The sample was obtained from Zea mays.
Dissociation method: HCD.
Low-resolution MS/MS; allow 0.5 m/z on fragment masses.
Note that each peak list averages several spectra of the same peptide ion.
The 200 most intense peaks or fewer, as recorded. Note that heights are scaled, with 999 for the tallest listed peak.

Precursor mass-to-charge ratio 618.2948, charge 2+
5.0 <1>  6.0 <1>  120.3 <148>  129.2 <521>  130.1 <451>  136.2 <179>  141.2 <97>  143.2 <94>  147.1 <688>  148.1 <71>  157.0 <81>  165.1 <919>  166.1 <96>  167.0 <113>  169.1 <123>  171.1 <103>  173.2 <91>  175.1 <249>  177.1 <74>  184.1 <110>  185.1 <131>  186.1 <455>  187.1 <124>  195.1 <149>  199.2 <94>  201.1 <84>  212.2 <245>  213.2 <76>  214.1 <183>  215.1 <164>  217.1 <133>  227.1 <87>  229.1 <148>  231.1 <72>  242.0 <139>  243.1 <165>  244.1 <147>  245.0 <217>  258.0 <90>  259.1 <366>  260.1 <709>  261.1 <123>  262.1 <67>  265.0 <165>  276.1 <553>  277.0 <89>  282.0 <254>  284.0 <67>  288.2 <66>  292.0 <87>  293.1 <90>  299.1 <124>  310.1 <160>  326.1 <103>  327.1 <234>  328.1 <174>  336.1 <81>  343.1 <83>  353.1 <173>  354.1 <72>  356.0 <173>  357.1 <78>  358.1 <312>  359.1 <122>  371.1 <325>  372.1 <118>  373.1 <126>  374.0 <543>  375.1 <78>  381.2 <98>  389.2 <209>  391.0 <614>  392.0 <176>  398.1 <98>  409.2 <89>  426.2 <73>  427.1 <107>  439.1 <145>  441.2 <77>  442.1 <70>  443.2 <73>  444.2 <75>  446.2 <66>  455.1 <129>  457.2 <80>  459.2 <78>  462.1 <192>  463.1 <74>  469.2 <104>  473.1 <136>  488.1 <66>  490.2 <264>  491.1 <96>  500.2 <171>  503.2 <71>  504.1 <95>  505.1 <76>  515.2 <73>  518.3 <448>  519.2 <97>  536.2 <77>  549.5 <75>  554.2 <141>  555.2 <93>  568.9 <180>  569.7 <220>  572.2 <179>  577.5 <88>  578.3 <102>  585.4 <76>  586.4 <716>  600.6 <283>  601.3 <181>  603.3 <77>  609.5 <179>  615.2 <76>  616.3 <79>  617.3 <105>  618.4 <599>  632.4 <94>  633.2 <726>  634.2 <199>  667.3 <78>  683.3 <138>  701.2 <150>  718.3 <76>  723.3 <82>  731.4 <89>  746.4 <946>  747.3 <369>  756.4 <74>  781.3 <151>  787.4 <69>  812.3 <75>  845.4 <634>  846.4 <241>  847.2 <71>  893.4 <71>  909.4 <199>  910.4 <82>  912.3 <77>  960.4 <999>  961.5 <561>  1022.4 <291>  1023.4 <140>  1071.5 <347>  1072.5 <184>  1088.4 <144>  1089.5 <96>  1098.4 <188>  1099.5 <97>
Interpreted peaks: 129.2 (y1-H2O); 147.1 (y1); 243.1 (y2-NH3); 258.0 (b2-H2O); 259.1 (b2-NH3); 260.1 (y2); 276.1 (b2); 371.1 (y3-H2O); 373.1 (b3-H2O); 374.0 (b3-NH3 or y6 2+); 389.2 (y3); 391.0 (b3); 392.0 (b3 13C); 462.1 (a4); 473.1 (b4-NH3); 490.2 (b4); 491.1 (b4 13C); 500.2 (y4-H2O); 518.3 (y4); 519.2 (y4 13C); 585.4 (b5-H2O); 603.3 (b5); 609.5 (precursor-H2O 2+); 615.2 (y5-H2O); 633.2 (y5); 634.2 (y5 13C); 701.2 (b6-NH3); 718.3 (b6); 746.4 (y6); 747.3 (y6 13C); 845.4 (y7); 846.4 (y7 13C); 960.4 (y8); 961.5 (y8 13C); 1071.5 (b9-H2O or y9-NH3); 1088.4 (y9); 1089.5 (y9 13C)
Candidate: M(ox)QDVLDEEIK (confident)
PTMs: oxidation on M1 | Molecular formula: C51H86N12O21S | Share of listed intensity explained: 44% | Bond coverage: 9 of 9